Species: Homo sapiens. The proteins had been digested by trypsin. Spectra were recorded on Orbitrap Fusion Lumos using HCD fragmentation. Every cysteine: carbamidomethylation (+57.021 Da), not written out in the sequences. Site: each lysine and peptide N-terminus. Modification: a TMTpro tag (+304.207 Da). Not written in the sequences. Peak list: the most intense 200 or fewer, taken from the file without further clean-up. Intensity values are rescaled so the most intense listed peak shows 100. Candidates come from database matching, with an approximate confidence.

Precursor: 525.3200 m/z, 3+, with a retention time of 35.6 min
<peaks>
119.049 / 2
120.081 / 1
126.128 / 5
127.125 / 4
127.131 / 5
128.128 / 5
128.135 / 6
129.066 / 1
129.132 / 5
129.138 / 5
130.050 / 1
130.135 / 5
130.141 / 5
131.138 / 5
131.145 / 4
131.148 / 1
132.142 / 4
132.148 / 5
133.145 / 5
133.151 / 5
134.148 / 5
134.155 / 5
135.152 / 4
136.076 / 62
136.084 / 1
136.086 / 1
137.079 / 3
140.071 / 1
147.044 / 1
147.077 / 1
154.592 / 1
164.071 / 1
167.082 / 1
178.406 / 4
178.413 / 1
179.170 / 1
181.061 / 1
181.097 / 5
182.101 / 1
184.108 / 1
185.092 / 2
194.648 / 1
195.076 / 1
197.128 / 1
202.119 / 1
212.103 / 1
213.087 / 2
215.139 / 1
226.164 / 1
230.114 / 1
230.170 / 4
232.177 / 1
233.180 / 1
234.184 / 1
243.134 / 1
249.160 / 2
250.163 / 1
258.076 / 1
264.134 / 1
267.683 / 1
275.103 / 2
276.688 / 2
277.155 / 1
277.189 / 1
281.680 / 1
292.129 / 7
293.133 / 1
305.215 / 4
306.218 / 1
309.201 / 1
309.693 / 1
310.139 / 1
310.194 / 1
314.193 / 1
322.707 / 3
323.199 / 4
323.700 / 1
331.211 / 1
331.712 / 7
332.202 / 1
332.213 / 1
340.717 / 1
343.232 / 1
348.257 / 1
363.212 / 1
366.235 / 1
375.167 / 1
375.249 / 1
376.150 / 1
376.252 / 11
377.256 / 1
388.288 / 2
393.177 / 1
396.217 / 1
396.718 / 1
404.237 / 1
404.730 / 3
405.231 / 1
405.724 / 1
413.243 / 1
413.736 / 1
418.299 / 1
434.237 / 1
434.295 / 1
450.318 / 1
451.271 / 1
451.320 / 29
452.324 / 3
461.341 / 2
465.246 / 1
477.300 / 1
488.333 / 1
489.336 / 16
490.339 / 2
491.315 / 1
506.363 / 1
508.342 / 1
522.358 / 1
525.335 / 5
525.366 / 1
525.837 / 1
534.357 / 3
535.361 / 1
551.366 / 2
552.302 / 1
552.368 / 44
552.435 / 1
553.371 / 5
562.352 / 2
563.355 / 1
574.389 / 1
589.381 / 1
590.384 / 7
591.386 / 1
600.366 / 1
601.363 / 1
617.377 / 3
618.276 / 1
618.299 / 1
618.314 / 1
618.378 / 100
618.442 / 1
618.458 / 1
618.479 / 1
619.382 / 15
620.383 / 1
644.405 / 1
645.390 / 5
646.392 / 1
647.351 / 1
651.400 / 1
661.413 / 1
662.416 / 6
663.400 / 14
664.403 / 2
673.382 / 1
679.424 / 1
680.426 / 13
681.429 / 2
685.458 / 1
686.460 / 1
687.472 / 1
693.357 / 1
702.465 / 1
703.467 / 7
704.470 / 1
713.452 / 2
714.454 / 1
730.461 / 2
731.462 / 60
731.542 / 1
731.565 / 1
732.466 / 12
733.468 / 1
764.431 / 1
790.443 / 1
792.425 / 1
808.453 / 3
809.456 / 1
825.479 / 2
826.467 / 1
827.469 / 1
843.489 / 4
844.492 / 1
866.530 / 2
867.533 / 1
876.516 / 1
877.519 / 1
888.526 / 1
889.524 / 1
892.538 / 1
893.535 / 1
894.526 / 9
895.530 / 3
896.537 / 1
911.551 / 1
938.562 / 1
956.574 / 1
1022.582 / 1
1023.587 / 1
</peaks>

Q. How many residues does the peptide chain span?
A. 8 residues.

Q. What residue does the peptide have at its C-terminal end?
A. K = lysine.

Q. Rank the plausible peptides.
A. ALEIYQTK
Conf.: 0.99

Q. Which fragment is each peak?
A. 126.128 [tag reporter]; 127.125 [tag reporter]; 127.131 [tag reporter]; 128.128 [tag reporter]; 128.135 [tag reporter]; 129.132 [tag reporter]; 129.138 [tag reporter]; 130.135 [tag reporter]; 130.141 [tag reporter]; 131.138 [tag reporter]; 131.145 [tag reporter]; 131.148 [tag reporter]; 132.142 [tag reporter]; 132.148 [tag reporter]; 133.145 [tag reporter]; 133.151 [tag reporter]; 134.148 [tag reporter]; 134.155 [tag reporter]; 135.152 [tag reporter]; 136.076 [immonium Y]; 137.079 [immonium Y M+1]; 202.119 [internal QT-CO]; 212.103 [internal QT-H2O]; 215.139 [internal LE-CO]; 226.164 [y_1^2]; 230.114 [internal QT]; 243.134 [internal LE]; 249.160 [internal IY-CO]; 250.163 [internal IY-CO M+1]; 264.134 [internal YQ-CO]; 267.683 [y_2-H2O^2]; 276.688 [y_2^2]; 277.155 [internal IY]; 277.189 [y_2^2 M+1]; 292.129 [internal YQ]; 293.133 [internal YQ M+1]; 305.215 [intact tag]; 306.218 [intact tag M+1]; 331.712 [y_3-H2O^2]; 332.202 [y_3-NH3^2]; 332.213 [y_3-H2O^2 M+1]; 340.717 [y_3^2]; 348.257 [a_1]; 375.167 [internal YQT-H2O]; 376.252 [b_1]; 377.256 [b_1 M+1]; 393.177 [internal YQT]; 413.243 [y_4-H2O^2]; 413.736 [y_4-NH3^2]; 434.295 [y_1-NH3]; 451.320 [y_1]; 452.324 [y_1 M+1]; 461.341 [a_2]; 489.336 [b_2]; 490.339 [b_2 M+1]; 534.357 [y_2-H2O]; 535.361 [y_2-H2O M+1]; 552.368 [y_2]; 553.371 [y_2 M+1]; 590.384 [a_3]; 591.386 [a_3 M+1]; 600.366 [b_3-H2O]; 618.378 [b_3]; 662.416 [y_3-H2O]; 663.400 [y_3-NH3]; 664.403 [y_3-NH3 M+1]; 680.426 [y_3]; 681.429 [y_3 M+1]; 703.467 [a_4]; 704.470 [a_4 M+1]; 713.452 [b_4-H2O]; 714.454 [b_4-H2O M+1]; 731.462 [b_4]; 732.466 [b_4 M+1]; 733.468 [b_4 M+2]; 825.479 [y_4-H2O]; 826.467 [y_4-NH3]; 827.469 [y_4-NH3 M+1]; 843.489 [y_4]; 844.492 [y_4 M+1]; 866.530 [a_5]; 867.533 [a_5 M+1]; 876.516 [b_5-H2O]; 877.519 [b_5-H2O M+1]; 894.526 [b_5]; 895.530 [b_5 M+1]; 896.537 [b_5 M+2]; 938.562 [y_5-H2O]; 956.574 [y_5]; 1022.582 [b_6]; 1023.587 [b_6 M+1]